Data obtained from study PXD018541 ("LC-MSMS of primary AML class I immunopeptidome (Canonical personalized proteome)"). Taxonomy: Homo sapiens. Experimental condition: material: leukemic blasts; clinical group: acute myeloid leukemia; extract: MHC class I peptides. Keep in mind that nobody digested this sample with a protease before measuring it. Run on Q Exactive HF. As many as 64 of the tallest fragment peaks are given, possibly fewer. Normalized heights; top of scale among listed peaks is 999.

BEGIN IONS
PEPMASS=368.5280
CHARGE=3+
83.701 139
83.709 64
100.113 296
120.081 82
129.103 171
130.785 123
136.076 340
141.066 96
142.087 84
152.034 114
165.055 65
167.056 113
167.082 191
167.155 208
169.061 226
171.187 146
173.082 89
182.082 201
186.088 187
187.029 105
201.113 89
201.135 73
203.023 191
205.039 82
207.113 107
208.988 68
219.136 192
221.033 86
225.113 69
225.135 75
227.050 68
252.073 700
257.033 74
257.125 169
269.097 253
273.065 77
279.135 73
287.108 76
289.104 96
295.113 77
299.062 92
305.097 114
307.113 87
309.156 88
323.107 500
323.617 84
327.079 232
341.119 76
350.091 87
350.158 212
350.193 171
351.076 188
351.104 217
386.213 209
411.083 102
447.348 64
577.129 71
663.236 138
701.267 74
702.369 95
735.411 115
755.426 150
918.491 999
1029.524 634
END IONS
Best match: GQAQQRRPY (99%)
Mods: none
Molecular formula: C46H74N18O14
Monoisotopic mass: 1102.5632 Da
Intensity explained: 28%
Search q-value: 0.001
Organism: Homo sapiens
Observed mass: 1102.562 Da
Marked peaks: Y immonium at 136.076, b2-NH3 at 169.061, y1 at 182.082, b2 at 186.088, b3 at 257.125, y2 at 279.135, y5-NH3 at 702.369, y7 at 918.491, y8-NH3 at 1029.524